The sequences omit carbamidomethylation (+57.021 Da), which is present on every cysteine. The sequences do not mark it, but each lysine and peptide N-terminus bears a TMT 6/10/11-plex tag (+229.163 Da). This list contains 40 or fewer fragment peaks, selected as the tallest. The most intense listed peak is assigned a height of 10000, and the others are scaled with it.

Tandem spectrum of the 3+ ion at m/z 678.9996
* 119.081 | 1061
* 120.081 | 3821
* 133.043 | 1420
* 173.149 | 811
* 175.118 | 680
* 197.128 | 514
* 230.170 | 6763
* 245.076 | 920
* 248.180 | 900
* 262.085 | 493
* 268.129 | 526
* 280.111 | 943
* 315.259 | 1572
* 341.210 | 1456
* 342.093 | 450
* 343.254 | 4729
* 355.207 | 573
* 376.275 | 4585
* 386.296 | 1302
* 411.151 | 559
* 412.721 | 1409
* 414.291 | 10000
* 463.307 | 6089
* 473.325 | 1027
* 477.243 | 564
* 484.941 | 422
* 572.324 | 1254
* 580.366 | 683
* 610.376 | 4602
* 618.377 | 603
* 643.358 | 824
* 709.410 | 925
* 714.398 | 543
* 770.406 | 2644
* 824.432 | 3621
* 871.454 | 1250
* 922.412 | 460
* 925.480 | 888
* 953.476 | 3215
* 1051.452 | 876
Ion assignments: y1 +K at 376.275; y2 +S at 463.307; y3 +F at 610.376; y4 +C at 770.406; y5 +T at 871.454; b1 +L at 343.254; b2 +A at 414.291; b6 at 922.412; b7 +E at 1051.452; b4-98 at 580.366; b5-98 at 709.410; b6-98 at 824.432; b7-98 at 953.476; a1 at 315.259; a2 at 386.296; int ED at 245.076; int TC at 262.085; Imm-F at 120.081; Imm-C(cam) at 133.043; intact tag at 230.170
Best match: LAPS(+79.97)EDELTCFSK
Match probability: 99%
Mods: phosphorylation on S4 | Bond coverage: 9 of 12 | Source protein: Activating transcription factor 7-interacting protein 1 (ATF7IP, Q6VMQ6) | Residues: 442-454 | Measured neutral mass: 2033.977 Da | Order not fixed by the main ion series: P3-D6

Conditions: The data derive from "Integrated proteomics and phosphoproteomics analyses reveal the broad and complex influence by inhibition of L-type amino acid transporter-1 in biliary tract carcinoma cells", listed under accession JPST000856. Sample species: Homo sapiens. The sample: strain: HuCCT1; material: biliary tract cancer cells; extract: IMAC phosphopeptide enrichment. enzyme=trypsin. The experiment used Q Exactive as its mass spectrometer.